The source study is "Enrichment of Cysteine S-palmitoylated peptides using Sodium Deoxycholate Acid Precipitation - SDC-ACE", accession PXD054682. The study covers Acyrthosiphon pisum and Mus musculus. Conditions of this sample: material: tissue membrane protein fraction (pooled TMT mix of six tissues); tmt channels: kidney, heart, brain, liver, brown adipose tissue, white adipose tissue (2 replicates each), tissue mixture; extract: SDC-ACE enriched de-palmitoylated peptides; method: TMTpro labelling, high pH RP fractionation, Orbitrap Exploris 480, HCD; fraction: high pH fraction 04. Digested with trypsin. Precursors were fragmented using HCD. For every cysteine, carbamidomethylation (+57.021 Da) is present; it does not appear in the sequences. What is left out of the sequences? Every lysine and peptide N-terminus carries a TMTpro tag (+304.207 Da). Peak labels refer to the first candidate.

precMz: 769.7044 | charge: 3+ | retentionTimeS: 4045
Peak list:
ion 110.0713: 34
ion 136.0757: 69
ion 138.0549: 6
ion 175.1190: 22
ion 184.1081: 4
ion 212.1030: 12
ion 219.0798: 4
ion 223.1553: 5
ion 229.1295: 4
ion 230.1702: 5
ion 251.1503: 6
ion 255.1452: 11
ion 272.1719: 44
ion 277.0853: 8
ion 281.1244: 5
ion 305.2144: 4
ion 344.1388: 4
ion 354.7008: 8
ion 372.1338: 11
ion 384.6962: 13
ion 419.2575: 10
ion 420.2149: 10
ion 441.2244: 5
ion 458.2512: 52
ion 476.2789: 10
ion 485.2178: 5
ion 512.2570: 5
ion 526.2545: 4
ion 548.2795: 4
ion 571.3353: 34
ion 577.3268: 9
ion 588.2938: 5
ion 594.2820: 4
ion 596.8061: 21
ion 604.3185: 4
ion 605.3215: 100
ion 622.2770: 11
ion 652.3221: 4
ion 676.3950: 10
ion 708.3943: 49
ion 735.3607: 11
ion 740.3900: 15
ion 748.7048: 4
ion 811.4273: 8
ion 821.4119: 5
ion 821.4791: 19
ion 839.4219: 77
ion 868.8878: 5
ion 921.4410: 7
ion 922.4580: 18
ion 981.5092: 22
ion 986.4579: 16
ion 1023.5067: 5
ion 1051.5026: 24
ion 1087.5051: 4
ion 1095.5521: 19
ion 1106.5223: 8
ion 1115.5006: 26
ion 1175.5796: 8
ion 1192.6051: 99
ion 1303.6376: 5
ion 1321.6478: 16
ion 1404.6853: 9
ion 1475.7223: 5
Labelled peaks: 605.3215: b3 | 1192.6051: y9 | 839.4219: b5 | 136.0757: imm(Y) | 458.2512: y3 | 708.3943: y5 | 272.1719: y2 | 571.3353: y4 | 110.0713: imm(H) | 1115.5006: b7 | 1051.5026: b7-CH4SO | 981.5092: y7 | 175.1190: y1 | 596.8061: y9²⁺ | 821.4791: y6 | 1095.5521: y8 | 922.4580: b6-CH4SO | 1321.6478: y10 | 986.4579: b6 | 212.1030: int PN | 735.3607: int PNCLHI | 372.1338: int PNC | 622.2770: int PNCLH | 255.1452: y2-NH3 | 419.2575: b1 | 476.2789: b2 | 577.3268: a3 | 1404.6853: y11-CH4SO | 1175.5796: y9-NH3 | 811.4273: a5 | 354.7008: y5²⁺ | 277.0853: int M[Oxidation]E | 251.1503: int LH | 1303.6376: y10-H2O | 441.2244: y3-NH3 | 588.2938: b3-NH3 | 223.1553: int LH-CO | 868.8878: b12²⁺ | 821.4119: b5-H2O | 485.2178: int PNCL | 1475.7223: y12-CH4SO | 1087.5051: a7 | 305.2144: cleaved tag | 652.3221: y10-H2O²⁺ | 548.2795: y8²⁺ | 184.1081: int PN-CO | 219.0798: int AM[Oxidation]
Likeliest peptide: NGEYAM[Oxidation]EPNCLHIWPR (prob. 99%)
Mods: oxidation on M6 | Elemental formula: C95[13C]7H152N26[15N]2O29S2 | Share of listed intensity explained: 89% | Taxon: Mus musculus | Observed mass: 2306.091 Da | Residues whose order the peaks leave open: Y4-A5